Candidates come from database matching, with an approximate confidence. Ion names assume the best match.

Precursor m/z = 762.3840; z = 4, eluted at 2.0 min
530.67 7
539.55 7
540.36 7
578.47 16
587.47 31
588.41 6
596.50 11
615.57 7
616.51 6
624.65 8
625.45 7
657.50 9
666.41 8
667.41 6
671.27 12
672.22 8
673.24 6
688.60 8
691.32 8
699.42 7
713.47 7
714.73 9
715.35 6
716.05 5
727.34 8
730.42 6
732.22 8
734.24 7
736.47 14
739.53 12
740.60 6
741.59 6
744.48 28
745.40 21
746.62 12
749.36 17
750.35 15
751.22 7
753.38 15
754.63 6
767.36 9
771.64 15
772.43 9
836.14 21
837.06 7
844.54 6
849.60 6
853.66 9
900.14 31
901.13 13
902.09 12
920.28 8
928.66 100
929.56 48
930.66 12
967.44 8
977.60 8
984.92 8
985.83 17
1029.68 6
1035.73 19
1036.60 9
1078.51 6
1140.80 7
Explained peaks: {"771.64": "y13(2+)", "836.14": "y14(2+) +E", "900.14": "y15(2+) +Q", "1035.73": "y18(2+) +TLG", "1140.80": "y20(2+) +PL", "666.41": "b6", "767.36": "b7 +T", "977.60": "b9 +PL", "1078.51": "b10 +T", "596.50": "b11(2+) +L", "753.38": "b14(2+) +GQE", "853.66": "b16(2+) +IS", "749.36": "b7-H2O", "744.48": "b14-H2O(2+)", "928.66": "y16(2+) or y7"}
Potential peptides:
1. THLQDATPLTLGQEISGWVAM(+15.99)LEHNLR: 98%
Mods: oxidation on M21 | Calculated monoisotopic mass: 3045.5342 Da | Share of listed intensity explained: 38% | Observed mass: 3045.507 Da

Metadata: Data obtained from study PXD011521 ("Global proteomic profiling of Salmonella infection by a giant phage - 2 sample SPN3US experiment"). Proteins were cut into peptides with trypsin. Measurements were performed with LTQ Orbitrap Velos as the instrument. Fragment tolerance: 0.5 m/z.